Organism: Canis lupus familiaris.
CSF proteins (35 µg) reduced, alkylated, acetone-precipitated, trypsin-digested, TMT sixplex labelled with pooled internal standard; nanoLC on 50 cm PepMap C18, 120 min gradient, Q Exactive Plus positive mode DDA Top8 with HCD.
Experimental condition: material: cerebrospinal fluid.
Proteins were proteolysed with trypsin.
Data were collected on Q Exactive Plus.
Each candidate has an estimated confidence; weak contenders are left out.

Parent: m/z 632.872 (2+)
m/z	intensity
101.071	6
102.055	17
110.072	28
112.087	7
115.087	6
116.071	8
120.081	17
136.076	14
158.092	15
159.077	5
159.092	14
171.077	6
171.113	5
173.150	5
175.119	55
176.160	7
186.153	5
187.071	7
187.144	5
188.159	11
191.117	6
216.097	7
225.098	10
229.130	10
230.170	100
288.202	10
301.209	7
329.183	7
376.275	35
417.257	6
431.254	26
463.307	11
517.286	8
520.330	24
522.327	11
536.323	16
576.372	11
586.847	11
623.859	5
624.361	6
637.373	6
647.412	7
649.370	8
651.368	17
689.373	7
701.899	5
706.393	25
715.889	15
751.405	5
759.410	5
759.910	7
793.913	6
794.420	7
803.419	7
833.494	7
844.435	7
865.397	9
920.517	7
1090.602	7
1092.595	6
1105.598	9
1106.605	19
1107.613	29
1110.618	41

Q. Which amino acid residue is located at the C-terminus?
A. That is arginine (R).

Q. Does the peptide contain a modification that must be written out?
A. Yes, the peptide is modified: a TMT 6/10/11-plex tag on K3.

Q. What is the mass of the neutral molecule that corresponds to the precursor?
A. 1263.729 Da. Working: subtract the proton mass 1.00728 from the m/z, then multiply by 2.

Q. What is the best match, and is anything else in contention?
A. {"AFK(tmt)AWSVAR": "98%"}

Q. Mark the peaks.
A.
- 230.170: intact tag
- 175.119: y1
- 120.081: F immonium
- 158.092: y1-NH3
- 159.092: W immonium
- 576.372: b3
- 229.130: y2-NH3
- 112.087: R-NH3 immonium
- 689.373: y6
- 647.412: b4
- 833.494: b5
- 920.517: b6
- 191.117: a2
- 624.361: prec-NH3++
- 623.859: prec-H2O++

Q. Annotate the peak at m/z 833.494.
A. At m/z 833.494 the ion is b5, which denotes the first 5 residues (AFKAW), charge 1+.

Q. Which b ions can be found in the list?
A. b3, b4, b5 and b6.